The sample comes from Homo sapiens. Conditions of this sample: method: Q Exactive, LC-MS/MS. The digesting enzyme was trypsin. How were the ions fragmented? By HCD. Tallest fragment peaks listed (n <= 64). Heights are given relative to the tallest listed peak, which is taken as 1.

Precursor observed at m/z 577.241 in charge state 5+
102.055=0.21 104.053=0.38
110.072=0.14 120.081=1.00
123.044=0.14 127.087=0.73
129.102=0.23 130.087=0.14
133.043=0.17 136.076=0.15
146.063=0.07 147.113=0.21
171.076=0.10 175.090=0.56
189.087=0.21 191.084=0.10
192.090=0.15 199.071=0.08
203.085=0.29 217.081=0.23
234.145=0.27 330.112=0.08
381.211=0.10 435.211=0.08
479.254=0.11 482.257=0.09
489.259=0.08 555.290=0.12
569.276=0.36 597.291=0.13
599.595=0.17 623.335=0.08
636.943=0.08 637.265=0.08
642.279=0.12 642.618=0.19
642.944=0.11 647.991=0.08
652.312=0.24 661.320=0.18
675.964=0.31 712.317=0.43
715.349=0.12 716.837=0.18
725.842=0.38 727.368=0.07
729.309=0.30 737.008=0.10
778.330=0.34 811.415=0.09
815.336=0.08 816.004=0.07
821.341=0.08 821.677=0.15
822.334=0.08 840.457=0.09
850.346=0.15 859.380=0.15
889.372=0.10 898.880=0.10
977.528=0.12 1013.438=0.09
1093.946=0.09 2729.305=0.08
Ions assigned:
imm F: 120.081
a2: 175.090
imm M: 104.053
y20(3+): 778.330
y18(3+): 675.964
y19(3+): 729.309
b2: 203.085
y2: 234.145
y1-H2O: 129.102
int(SE): 217.081
y1: 147.113
int(SE-CO): 189.087
imm E: 102.055
y17(3+) iso1: 642.618
imm C(cam): 133.043
y16(3+): 599.595
imm Y: 136.076
y22(3+): 850.346
y21(3+) iso1: 821.677
imm H: 110.072
y1-NH3: 130.087
y17(3+): 642.279
y16(2+): 898.880
y18(2+): 1013.438
y21(3+): 821.341
int(SE-H2O): 199.071
Suggested sequence: AMMSEFC(+57.02)TQGAEMC(+57.02)RRAC(+57.02)GGHGYSK, high
Calculated monoisotopic mass: 2881.1645 Da | Share of listed intensity explained: 53% | Backbone bonds with an ion: 10 of 24 | Measured neutral mass: 2881.169 Da | Order taken from the database: A1-M2, G10-Y23
Likely co-fragmented peptide: IARQEELHC(+57.02)PSEFDDTFSK [z=4] - y3 381.211, y4 482.257, y5 597.291, y6 712.317, b6 727.368, b7 840.457, y7 859.380